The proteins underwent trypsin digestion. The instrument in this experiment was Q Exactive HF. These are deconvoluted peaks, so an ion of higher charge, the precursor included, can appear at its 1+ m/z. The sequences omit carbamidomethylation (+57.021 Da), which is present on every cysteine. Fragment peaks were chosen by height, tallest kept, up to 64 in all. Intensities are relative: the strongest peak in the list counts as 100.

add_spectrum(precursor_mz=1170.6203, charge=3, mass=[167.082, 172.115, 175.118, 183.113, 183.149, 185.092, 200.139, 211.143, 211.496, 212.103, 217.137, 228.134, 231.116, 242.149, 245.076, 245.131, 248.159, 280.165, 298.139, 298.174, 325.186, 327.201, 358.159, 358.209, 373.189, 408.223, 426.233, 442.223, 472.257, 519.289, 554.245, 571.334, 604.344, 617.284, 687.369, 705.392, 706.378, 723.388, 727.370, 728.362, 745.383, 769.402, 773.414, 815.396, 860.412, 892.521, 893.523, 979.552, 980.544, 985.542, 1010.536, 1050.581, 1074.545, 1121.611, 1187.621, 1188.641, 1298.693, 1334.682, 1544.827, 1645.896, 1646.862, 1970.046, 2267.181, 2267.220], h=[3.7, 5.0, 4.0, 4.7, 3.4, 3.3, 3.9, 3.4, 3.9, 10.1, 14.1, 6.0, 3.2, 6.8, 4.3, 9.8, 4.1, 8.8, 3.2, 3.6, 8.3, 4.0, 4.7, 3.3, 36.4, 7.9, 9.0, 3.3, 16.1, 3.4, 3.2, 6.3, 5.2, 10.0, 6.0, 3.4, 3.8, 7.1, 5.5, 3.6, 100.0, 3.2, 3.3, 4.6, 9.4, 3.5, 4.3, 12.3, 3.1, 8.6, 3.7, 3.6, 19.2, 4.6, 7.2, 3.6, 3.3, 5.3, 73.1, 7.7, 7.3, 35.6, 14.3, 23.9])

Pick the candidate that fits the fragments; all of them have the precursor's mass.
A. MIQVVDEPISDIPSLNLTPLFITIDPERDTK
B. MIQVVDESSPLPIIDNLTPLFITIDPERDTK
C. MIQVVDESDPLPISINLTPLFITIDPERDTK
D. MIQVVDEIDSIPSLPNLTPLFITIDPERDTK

The answer is D, MIQVVDEIDSIPSLPNLTPLFITIDPERDTK. b and y ions that find a matching peak: 14 for A, 14 for B, 14 for C and 17 for D.

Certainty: 0.99
Fragment annotation: 167.082: internal PS-H2O, 183.149: internal IP-CO, 185.092: internal PS, 200.139: internal QV-CO, 211.143: internal IP, 212.103: internal PN, 217.137: a2, 228.134: internal QV, 242.149: internal IQ, 245.076: internal DE, 245.131: b2, 248.159: y2, 280.165: internal SIP-H2O, 298.174: internal SIP, 325.186: internal LPN, 327.201: internal QVV, 358.159: internal DEI, 358.209: internal PLF, 373.189: b3, 426.233: internal PNLT, 472.257: b4, 519.289: y4, 571.334: b5, 727.370: y6-H2O, 728.362: y6-NH3, 745.383: y6, 815.396: b7, 860.412: y7, 985.542: y17 2+, 1074.545: y9, 1187.621: y10, 1334.682: y11, 1544.827: y13, 1645.896: y14, 1970.046: y17, 2267.220: y20